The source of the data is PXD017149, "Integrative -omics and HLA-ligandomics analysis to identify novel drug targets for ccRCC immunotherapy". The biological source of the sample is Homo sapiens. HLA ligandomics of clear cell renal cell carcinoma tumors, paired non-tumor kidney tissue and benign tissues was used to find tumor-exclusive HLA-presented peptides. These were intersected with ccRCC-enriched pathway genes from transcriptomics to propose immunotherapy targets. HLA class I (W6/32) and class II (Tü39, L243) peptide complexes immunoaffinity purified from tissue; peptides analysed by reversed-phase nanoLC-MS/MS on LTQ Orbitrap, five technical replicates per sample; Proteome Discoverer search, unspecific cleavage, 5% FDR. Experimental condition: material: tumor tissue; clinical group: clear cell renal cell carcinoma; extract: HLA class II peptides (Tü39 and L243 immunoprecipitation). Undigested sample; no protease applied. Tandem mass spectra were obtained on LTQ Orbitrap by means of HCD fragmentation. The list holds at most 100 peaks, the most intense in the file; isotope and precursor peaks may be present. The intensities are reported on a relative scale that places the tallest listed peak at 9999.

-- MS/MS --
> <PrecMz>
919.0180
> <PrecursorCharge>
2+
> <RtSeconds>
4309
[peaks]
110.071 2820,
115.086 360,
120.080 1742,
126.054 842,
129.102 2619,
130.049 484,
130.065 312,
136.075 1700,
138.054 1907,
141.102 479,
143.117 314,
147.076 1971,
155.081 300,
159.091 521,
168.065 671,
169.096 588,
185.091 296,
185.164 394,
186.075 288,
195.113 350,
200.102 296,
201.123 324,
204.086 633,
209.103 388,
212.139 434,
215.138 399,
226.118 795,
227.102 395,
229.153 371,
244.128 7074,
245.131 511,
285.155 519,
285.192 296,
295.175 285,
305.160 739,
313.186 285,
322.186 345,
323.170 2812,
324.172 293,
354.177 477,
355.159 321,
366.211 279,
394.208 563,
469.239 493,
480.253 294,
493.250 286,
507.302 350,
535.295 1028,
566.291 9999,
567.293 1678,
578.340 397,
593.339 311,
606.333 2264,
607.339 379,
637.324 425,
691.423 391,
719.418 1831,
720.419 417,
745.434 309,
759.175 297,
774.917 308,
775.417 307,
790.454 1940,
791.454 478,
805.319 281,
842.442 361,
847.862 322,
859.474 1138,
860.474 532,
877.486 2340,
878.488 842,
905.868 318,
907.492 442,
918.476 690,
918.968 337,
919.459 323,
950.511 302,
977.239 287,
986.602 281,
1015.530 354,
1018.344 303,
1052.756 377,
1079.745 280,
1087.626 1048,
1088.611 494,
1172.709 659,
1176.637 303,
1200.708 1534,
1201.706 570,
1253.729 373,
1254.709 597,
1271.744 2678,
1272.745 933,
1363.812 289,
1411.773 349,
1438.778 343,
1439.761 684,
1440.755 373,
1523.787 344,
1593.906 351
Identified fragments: 147.076 -> y1 +Q, 244.128 -> y2 +P, 469.239 -> y4 +PQ, 566.291 -> y5 +P, 637.324 -> y6 +A, 285.155 -> b3 +NGI, 535.295 -> b5 +IH, 606.333 -> b6 +A, 719.418 -> b7 +L, 790.454 -> b8 +A, 877.486 -> b9 +S, 1087.626 -> b11 +PL, 1200.708 -> b12 +L, 1271.744 -> b13 +A, 1593.906 -> b16 +PPQ, 130.049 -> y1-NH3, 226.118 -> y2-H2O, 227.102 -> y2-NH3, 354.177 -> y3-H2O, 355.159 -> y3-NH3, 859.474 -> b9-H2O, 1253.729 -> b13-H2O, 1254.709 -> b13-NH3, 507.302 -> a5, 578.340 -> a6, 691.423 -> a7, 1172.709 -> a12, 141.102 -> int. AP-CO, 169.096 -> int. AP, 185.091 -> int. SP, 195.113 -> int. PP, 209.103 -> int. HA, 322.186 -> int. IHA, 323.170 -> int. PPQ, 394.208 -> int. APPQ, 110.071 -> Imm-H, 245.131 -> y2 M+1, 324.172 -> int. PPQ M+1, 567.293 -> y5 M+1, 607.339 -> b6 M+1, 720.419 -> b7 M+1, 791.454 -> b8 M+1, 860.474 -> b9-H2O M+1, 878.488 -> b9 M+1, 1201.706 -> b12 M+1, 1272.745 -> b13 M+1
Best match: NGIIHALASPLLAPPQPQ
Reliability: 99%
Alternative assignments: none
Modified residues: none | Molecular formula: C84H137N23O23 | Matched intensity: 68% | Cleavages seen: 12 of 17 | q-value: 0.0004 | Protein match: Stabilin-1 (STAB1, Q9NY15) | Protein's organism: Homo sapiens | Stretches of unproven order: N1-I3, I4-H5, P10-L11, P15-Q16